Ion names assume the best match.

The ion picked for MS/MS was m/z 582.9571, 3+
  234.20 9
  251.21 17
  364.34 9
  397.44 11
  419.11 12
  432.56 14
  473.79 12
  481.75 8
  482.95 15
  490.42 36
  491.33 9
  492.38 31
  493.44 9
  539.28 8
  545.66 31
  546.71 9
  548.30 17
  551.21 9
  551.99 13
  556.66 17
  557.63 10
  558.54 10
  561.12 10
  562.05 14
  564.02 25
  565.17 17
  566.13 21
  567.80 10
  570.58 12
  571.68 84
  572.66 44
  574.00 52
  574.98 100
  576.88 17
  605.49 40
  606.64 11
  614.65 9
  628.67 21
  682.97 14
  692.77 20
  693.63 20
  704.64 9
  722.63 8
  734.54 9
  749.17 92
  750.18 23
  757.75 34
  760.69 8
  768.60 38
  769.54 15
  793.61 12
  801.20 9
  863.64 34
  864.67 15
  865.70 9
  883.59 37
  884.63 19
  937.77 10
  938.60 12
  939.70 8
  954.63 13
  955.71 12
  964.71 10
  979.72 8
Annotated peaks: y2+ (234.20), y4+ (492.38), y5+ (605.49), y6+ (768.60), y7+ (883.59), y8+ (954.63), y13++ (749.17), y14+++ (545.66), b2+ (251.21), b3+ (364.34), b6+ (722.63), b7+ (793.61), b7++ (397.44), b9+ (979.72), b9++ (490.42), b13++ (757.75), b14++ (801.20), b11++ or y11++ (628.67), y12++ or b12++ (692.77), y4+ isotope (493.44), y5+ isotope (606.64), y6+ isotope (769.54), y7+ isotope (884.63)
Peptide call: LHLKDDAADYLEESK, very high, 99%
Modified residues: none; Formula: C76H119N19O28; Precursor mass error: +1.3 ppm; Share of listed intensity explained: 41%; Cleavages seen: 11 of 14; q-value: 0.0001; Observed mass: 1745.849 Da; Residues the ladder does not order: K4-D6

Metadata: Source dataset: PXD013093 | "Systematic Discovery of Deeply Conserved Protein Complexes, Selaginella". The sample was sourced from Selaginella moellendorffii. The sample: run type: fraction series; material: green tissue; extract: native protein extract, size exclusion chromatography; fraction: SEC fraction 20. The proteins underwent trypsin digestion. MS instrument: Orbitrap Fusion Lumos. Fragment masses are of low resolution, good to about 0.5 m/z.